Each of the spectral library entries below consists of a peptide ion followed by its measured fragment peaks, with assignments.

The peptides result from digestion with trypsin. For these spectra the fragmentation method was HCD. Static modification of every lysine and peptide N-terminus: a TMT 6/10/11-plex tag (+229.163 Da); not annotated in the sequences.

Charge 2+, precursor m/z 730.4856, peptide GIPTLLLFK
117.855 2
120.081 3 F immonium
171.113 5 int PT-CO
173.149 2
175.119 2
175.156 2
176.159 4
181.097 10 int PT-H2O
186.153 3
187.144 2 int TL-CO
188.159 7
199.107 10 int PT
199.180 2 int LL-CO
215.139 2 int TL
219.147 1
227.175 3 int LL
230.170 59 cleaved tag
259.196 17 a1
286.186 2
287.190 100 b1
294.180 16 int IPT-H2O
312.191 18 int IPT
328.220 2 int TLL
365.217 1
366.216 1
368.226 2
371.279 2
372.280 85 a2
376.275 30 y1
385.253 2
397.280 8
399.275 2
400.275 71 b2
407.265 3
425.276 14 int IPTL
471.750 1
497.324 1 b3
510.363 2
520.351 2
523.344 32 y2
538.361 3 int PTLLL
554.346 3
570.381 3 a4
580.365 3 b4-H2O
598.375 17 b4
636.427 24 y3
667.426 2
683.464 9 a5
693.449 2 b5-H2O
711.460 18 b5
749.512 14 y4
796.546 3 a6
824.542 16 b6
862.592 6 y5
903.569 2
937.630 8 b7
963.641 4 y6
1042.692 2 y7-H2O
1060.696 33 y7
1084.694 2 b8
1230.812 2
1301.843 3
1302.839 8
1305.850 6
Match confidence: 90%

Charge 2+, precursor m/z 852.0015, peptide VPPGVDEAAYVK
136.077 2 Y immonium
155.083 9 int PG
173.151 2
175.158 2
176.161 5
186.154 2
188.162 5
226.157 3
229.187 2
230.172 100 cleaved tag
245.079 3 int DE
252.136 4 int PPG
254.152 5 int PGV
272.125 1 int GVD
301.246 47 a1
316.117 3 int DEA
323.177 2
323.210 5
329.241 41 b1
351.206 7 int PPGV
359.219 2
369.181 12 int PGVD
376.279 27 y1
387.156 2 int DEAA
420.230 2
426.298 2 b2
448.223 1
452.219 2
466.234 10 int PPGVD
473.332 6
475.349 15 y2
496.280 2
498.225 3 int PGVDE
567.284 2
569.260 1 int PGVDEA
595.281 4 int PPGVDE
611.395 1
625.395 1
638.412 16 y3
639.364 4
639.856 4
640.299 2
645.418 1
666.313 4
687.883 28 y11++
688.877 2
703.438 2
709.446 13 y4
737.353 6
780.488 11 y5
784.968 1
803.365 2
872.430 3
900.421 5
909.533 9 y6
971.499 2
999.488 3
1024.564 7 y7
1123.631 2 y8
1180.653 6 y9
1217.639 2
1220.645 2
1277.705 7 y10
1374.759 11 y11
Match confidence: 99%

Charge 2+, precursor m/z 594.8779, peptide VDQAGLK
110.073 6
157.134 2
158.137 2
159.135 2
173.152 2
174.155 3
175.120 3
176.161 7
186.155 6
188.161 9
229.189 2
230.172 100 cleaved tag
244.094 3
247.199 2
248.183 4
301.210 2
301.246 17 a1
313.244 2
329.242 15 b1
343.257 2
346.269 2
372.284 2
376.280 30 y1
433.298 2
444.270 40 b2
444.628 5
444.822 46
445.021 2
445.618 6
458.288 3
461.298 3
475.348 3
489.364 6 y2
539.342 2
544.335 5 a3
546.387 13 y3
563.377 3
572.330 12 b3
582.260 3
582.589 2
585.873 3 precursor-H2O++
586.367 5 precursor-NH3++
587.434 3
602.307 4
602.457 2
615.371 3 a4
617.423 10 y4
643.367 8 b4
650.340 2
700.389 9 b5
715.390 3
728.458 5 y5-NH3
732.453 2
745.484 13 y5
785.479 4 a6
813.476 5 b6
814.468 3
831.491 3
860.512 14 y6
959.585 6
1013.607 2
1014.603 2
1030.624 10
1031.618 27
Match confidence: 99%

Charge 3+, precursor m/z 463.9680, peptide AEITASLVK
102.532 9
110.072 21
111.455 7
111.602 7
116.368 8
120.082 38
137.066 7
143.545 7
156.715 6
173.131 15
174.647 7
175.119 9
195.722 9
211.146 20
230.172 59 cleaved tag
246.593 8
248.182 15
301.209 8 b1
313.689 9
376.278 81 y1
386.204 7
393.230 8
427.540 8
430.253 39 b2
435.277 9
449.157 9
449.276 8
475.348 100 y2
530.903 7
543.341 35 b3
588.435 16 y3
593.381 7
626.381 18 b4-H2O
644.383 17 b4
668.210 8
687.181 9
707.358 15
715.423 14 b5
741.079 9
775.225 8
778.410 11
784.452 31 b6-H2O
785.469 9
802.450 13 b6
839.288 9
1046.659 9
1068.742 8
1205.588 8
1362.031 9
Match confidence: 99%